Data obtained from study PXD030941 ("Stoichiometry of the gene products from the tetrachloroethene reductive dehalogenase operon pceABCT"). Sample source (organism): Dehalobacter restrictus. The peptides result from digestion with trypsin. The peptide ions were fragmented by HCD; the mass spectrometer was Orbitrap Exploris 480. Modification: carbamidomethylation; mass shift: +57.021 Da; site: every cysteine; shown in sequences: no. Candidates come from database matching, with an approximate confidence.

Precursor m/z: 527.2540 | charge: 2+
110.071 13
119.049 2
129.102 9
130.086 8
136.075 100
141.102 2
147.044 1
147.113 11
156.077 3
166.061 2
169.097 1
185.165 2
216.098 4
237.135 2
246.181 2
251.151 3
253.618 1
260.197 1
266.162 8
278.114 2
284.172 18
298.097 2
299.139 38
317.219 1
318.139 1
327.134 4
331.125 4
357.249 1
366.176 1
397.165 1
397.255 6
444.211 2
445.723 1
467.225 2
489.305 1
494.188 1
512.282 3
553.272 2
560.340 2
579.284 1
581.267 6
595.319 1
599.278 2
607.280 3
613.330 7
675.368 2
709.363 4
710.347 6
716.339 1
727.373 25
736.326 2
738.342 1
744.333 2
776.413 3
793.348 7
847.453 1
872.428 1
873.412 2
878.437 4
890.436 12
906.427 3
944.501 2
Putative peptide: YYNTDIHK
Match confidence: 0.99
Modifications: none | Chemical formula: C48H68N12O15 | Calculated monoisotopic mass: 1052.4927 Da | Error: +0.7 ppm | Matched intensity: 81% | From protein: Polyamine aminopropyltransferase (speE, A0A857DGS8) | Neutral mass: 1052.493 Da | Order taken from the database: none
Ion assignments:
y1: 147.11
y2: 284.17
y3: 397.26
y4: 512.28
y5: 613.33
y6: 727.37
y7: 890.44
y7++: 445.72
b2: 327.13
y1-H2O: 129.10
y1-NH3: 130.09
y2-H2O: 266.16
y5-H2O: 595.32
y6-H2O: 709.36
y6-NH3: 710.35
y7-H2O: 872.43
y7-NH3: 873.41
a2: 299.14
int NT: 216.10
int IH: 251.15
int YN: 278.11
int NTD: 331.13
int DIH: 366.18
int NTDI: 444.21
int TDIH: 467.23
int YNTD: 494.19
immonium H: 110.07
immonium Y: 136.08
Probably co-isolated: RTEGYEGLK (2+), giving y2 260.20, y3 317.22, b5 607.28, b6 736.33, b7 793.35, b8 906.43